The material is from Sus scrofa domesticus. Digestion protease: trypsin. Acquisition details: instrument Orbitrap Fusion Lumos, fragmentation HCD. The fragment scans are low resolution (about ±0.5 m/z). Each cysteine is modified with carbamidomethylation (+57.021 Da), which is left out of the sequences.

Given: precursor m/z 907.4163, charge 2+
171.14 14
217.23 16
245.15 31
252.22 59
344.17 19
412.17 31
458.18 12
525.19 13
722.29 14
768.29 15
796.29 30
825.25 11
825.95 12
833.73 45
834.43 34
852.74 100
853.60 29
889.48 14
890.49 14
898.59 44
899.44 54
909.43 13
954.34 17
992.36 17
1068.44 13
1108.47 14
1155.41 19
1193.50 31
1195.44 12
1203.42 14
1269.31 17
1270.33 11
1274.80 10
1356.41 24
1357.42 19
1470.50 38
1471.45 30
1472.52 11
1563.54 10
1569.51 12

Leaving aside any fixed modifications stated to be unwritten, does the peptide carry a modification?
Yes, this peptide carries a heavy SILAC label on K16.

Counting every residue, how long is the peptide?
Residue count: 16.

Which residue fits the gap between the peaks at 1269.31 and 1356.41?
Delta = 87.10; match: serine (S) (residue mass 87.03).

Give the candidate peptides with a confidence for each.
FPVNSNSNGENELCPK[Label:13C(6)15N(2)]
Match probability: 0.99

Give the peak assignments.
m/z 217.23: a2
m/z 245.15: b2
m/z 252.22: y2
m/z 344.17: b3
m/z 412.17: y3
m/z 458.18: b4
m/z 525.19: y4
m/z 768.29: y6
m/z 833.73: y15^2
m/z 898.59: p-H2O^2
m/z 954.34: y8
m/z 1068.44: y9
m/z 1155.41: y10
m/z 1269.31: y11
m/z 1270.33: y11+i
m/z 1356.41: y12
m/z 1357.42: y12+i
m/z 1470.50: y13
m/z 1471.45: y13+i
m/z 1569.51: y14

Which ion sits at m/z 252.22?
m/z 252.22 is y2: the last 2 residues (PK), charge 1+.

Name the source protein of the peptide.
Collagen alpha-1(IX) chain (COL9A1, A0A8D0XSJ2), residues 31 to 46; it is shared, with other genes numbering 2.

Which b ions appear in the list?
b2, b3 and b4.

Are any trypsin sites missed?
There are none.